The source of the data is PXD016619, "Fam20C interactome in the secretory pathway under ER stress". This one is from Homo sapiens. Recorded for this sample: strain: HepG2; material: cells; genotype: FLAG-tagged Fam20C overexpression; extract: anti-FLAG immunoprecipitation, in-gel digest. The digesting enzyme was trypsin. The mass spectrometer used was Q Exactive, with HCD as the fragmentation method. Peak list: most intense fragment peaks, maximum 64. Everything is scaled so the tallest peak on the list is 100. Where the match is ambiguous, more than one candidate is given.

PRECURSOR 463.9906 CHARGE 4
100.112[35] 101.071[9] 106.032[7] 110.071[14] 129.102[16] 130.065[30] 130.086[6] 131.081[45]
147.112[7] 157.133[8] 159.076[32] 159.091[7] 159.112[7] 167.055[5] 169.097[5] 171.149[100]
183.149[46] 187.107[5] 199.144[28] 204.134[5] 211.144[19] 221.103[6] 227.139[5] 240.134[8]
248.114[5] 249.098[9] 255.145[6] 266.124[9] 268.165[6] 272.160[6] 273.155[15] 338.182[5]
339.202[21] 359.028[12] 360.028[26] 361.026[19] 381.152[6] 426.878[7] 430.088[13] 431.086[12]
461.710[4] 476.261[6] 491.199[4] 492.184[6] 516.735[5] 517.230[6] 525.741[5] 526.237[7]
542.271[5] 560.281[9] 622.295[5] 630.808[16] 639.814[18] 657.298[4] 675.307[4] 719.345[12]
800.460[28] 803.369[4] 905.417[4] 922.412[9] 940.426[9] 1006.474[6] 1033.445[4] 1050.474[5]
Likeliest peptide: MLSLDFLDDVRRMNK (65%)
Assignments:
131.081	y2++
129.102	y1-H2O
560.281	b5
147.112	y1
130.086	y1-NH3
542.271	b5-H2O
1050.474	b9